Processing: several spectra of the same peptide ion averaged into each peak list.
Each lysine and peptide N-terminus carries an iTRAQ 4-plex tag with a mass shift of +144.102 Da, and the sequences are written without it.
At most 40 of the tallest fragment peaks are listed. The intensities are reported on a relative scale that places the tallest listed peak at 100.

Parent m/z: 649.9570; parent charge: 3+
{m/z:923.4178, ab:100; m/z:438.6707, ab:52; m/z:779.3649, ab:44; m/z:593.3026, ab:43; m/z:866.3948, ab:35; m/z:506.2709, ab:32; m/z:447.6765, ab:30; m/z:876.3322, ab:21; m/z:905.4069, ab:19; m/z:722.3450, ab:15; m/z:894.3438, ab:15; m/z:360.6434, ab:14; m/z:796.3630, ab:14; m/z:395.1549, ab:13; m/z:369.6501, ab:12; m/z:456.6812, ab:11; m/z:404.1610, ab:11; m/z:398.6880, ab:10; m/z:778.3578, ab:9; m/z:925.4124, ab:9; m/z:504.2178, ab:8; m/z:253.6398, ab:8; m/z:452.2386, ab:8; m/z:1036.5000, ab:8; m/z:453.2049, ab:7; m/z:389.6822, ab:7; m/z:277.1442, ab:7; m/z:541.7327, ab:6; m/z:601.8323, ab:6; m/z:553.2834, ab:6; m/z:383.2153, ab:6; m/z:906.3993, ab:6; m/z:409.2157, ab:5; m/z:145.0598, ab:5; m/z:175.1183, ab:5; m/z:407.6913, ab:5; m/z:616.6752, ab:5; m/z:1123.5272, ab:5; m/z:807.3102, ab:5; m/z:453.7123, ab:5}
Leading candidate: THS(ph)TSSSIGSGESPFSR
Chance of being right: 0.75
Competing matches: T(ph)HSTSSSIGSGESPFSR [0.15]; THST(ph)SSSIGSGESPFSR [0.10]
The fragments leave the site open.
Protein match: Protein NDRG3 (Ndrg3, Q9QYF9)
Position in protein: 329-345
Assigned peaks, assuming the first:
175.1183: y(1)+
409.2157: y(3)+
506.2709: y(4)+
253.6398: y(4)++
593.3026: y(5)+
722.3450: y(6)+
779.3649: y(7)+
866.3948: y(8)+
923.4178: y(9)+
1036.5000: y(10)+
1123.5272: y(11)+
383.2153: b(2)+
369.6501: b(5)++
456.6812: b(7)++
541.7327: b(9)++
905.4069: y(9)-H2O+
906.3993: y(9)-NH3+
453.2049: y(9)-H2O++
452.2386: b(3)-H3PO4+
553.2834: b(4)-H3PO4+
277.1442: b(4)-H3PO4++
360.6434: b(5)-H2O++
807.3102: b(6)-H2O+
404.1610: b(6)-H2O++
894.3438: b(7)-H2O+
407.6913: b(7)-H3PO4++
447.6765: b(7)-H2O++
504.2178: b(8)-H2O++
145.0598: internal GS
453.7123: y(9)-H2O++ isotope

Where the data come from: The sample was taken from Mus musculus. Precursors were fragmented using HCD.